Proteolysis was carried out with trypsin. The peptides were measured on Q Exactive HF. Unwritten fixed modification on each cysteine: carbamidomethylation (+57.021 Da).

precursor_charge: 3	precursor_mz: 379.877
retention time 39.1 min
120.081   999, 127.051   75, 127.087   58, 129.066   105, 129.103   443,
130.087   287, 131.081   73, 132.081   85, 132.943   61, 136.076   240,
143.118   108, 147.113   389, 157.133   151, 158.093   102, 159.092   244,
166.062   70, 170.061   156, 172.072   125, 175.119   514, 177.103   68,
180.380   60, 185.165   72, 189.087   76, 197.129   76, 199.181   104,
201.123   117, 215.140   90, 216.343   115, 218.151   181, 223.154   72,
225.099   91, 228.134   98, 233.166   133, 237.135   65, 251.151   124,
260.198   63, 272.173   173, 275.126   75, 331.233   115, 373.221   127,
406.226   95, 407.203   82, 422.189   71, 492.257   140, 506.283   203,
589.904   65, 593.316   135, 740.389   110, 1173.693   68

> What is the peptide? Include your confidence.
NGIIFSPHPR
Probability correct: 0.99

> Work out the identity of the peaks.
175.119 is y1, 272.173 is y2, 506.283 is y4, 593.316 is y5, 740.389 is y6, 172.072 is b2, 158.093 is y1-NH3, 120.081 is imm(F)

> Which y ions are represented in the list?
y1, y2, y4, y5 and y6.